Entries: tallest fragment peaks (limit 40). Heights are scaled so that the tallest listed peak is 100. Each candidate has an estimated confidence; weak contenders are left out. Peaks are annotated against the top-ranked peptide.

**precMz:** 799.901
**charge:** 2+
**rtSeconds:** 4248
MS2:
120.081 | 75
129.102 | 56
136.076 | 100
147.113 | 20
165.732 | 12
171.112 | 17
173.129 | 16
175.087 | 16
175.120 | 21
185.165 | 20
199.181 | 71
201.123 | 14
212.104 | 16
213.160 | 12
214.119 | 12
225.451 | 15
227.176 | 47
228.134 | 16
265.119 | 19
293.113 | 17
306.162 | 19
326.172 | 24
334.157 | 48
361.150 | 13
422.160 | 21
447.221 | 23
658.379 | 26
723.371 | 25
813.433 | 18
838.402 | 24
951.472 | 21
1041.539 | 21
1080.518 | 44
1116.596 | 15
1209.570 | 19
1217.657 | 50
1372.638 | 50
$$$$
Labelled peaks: 147.113 [y(1)] | 447.221 [y(4)] | 723.371 [y(6)] | 838.402 [y(7)] | 951.472 [y(8)] | 1080.518 [y(9)] | 1209.570 [y(10)] | 1372.638 [y(11)] | 227.176 [b(2)] | 129.102 [y(1)-H2O] | 199.181 [a(2)] | 228.134 [int. IN] | 265.119 [int. YE-CO] | 293.113 [int. YE] | 136.076 [imm. Y]
Match: ILYEEIDYINEGK
Confidence: 99%
Formula: C73H111N15O25; Monoisotopic mass: 1597.7876 Da; Intensity explained: 52%; Bond coverage: 8 of 12; Protein match: ABC1 atypical kinase-like domain-containing protein (A0A3Q7HCZ4); Protein positions: 339-351

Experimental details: The sample comes from Solanum lycopersicum. Conditions of this sample: strain: Micro-Tom; material: stamens from 10 mm floral buds. Proteins were cut into peptides with trypsin. Instrument of acquisition: Q Exactive.